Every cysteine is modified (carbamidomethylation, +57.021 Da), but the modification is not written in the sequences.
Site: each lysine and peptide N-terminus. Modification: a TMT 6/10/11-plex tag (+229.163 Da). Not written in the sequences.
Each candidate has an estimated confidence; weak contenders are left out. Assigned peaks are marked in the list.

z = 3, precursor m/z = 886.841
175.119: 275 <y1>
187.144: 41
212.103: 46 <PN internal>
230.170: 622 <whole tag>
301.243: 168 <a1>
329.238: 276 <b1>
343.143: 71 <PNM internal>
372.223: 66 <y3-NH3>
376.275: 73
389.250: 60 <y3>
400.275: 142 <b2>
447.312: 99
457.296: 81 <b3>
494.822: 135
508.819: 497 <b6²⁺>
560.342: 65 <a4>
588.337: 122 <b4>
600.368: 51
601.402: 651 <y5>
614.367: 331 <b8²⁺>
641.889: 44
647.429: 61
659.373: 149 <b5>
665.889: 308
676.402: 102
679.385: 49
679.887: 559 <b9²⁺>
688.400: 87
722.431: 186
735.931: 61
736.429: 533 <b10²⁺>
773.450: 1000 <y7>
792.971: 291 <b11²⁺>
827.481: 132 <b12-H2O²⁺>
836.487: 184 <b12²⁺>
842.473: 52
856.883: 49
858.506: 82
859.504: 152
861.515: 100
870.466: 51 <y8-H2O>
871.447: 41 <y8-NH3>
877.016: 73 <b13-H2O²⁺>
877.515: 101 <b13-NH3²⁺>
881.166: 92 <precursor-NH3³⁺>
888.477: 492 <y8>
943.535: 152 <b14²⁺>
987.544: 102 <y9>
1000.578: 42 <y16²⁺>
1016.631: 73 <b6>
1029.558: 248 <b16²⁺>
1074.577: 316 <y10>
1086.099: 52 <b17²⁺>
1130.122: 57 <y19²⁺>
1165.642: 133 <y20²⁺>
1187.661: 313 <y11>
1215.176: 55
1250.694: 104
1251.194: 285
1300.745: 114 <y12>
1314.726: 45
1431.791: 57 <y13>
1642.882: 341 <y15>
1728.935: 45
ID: VAGMAKPNMIISVN(deam)GDLVTIR, very strong
Molecular formula: C111[13C]8H206N28[15N]2O33S2
Calculated monoisotopic mass: 2657.5014 Da
Matched intensity: 80%
Bond coverage: 17 of 20
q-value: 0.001
From protein: Fatty acid-binding protein, adipocyte (Fabp4, P04117)
Location: 33-53
Taxon: Mus musculus
Neutral mass: 2657.501 Da
Order not shown by the fragments: P7-N8, G15-D16, T19-I20

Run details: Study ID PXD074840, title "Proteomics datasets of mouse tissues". The sample originates from Mus musculus. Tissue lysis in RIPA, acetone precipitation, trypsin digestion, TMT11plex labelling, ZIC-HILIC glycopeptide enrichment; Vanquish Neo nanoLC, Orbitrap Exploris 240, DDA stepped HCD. Digest: trypsin. Fragmentation by HCD; spectra measured on Orbitrap Exploris 240.